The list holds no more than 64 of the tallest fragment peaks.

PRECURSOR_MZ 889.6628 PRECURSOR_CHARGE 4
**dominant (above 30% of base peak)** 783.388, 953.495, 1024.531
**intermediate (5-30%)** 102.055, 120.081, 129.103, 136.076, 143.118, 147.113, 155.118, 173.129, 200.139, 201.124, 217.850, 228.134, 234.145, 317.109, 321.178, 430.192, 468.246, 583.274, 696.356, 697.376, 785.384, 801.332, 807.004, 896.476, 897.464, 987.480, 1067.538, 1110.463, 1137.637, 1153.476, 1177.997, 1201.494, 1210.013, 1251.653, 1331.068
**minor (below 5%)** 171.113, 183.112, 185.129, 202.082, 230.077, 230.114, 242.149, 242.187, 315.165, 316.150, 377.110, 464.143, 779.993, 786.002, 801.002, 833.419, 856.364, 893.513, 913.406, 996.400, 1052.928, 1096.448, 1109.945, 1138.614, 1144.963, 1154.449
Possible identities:
1. LSNDMM(+15.99)GSYAEM(+15.99)KFDHTNSLNIAGLSLDFSSK (outside chance, 35%)
2. LSNDM(+15.99)MGSYAEM(+15.99)KFDHTNSLNIAGLSLDFSSK (outside chance, 25%)
3. LSNDM(+15.99)M(+15.99)GSYAEMKFDHTNSLNIAGLSLDFSSK (outside chance, 25%)
The fragments leave the site open.
Taxon: Homo sapiens; Measured neutral mass: 3554.622 Da
Peaks accounted for (best match):
- 102.055: imm(E)
- 120.081: imm(F)
- 129.103: y1-18
- 136.076: imm(Y)
- 143.118: GL-28 internal
- 147.113: y1
- 171.113: GL internal
- 173.129: a2
- 183.112: b2-18
- 185.129: IA internal
- 200.139: LN-28 internal
- 201.124: b2
- 202.082: SN internal
- 228.134: LN internal
- 230.077: ND internal
- 234.145: y2
- 242.149: IAG internal
- 315.165: b3
- 316.150: SLD internal
- 317.109: SND internal
- 321.178: y3
- 430.192: b4
- 468.246: y4
- 583.274: y5
- 696.356: y6
- 783.388: y7
- 807.004: b21(3+)
- 896.476: y8
- 953.495: y9
- 1024.531: y10
- 1052.928: b18(2+)
- 1096.448: b19(2+)
- 1201.494: b21-17(2+)
- 1210.013: b21(2+)
- 1251.653: y12

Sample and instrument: Sample origin: Homo sapiens. Experimental condition: material: HDL from plasma; clinical group: hemodialysis, non-diabetic. Digestion: trypsin. MS instrument: Q Exactive.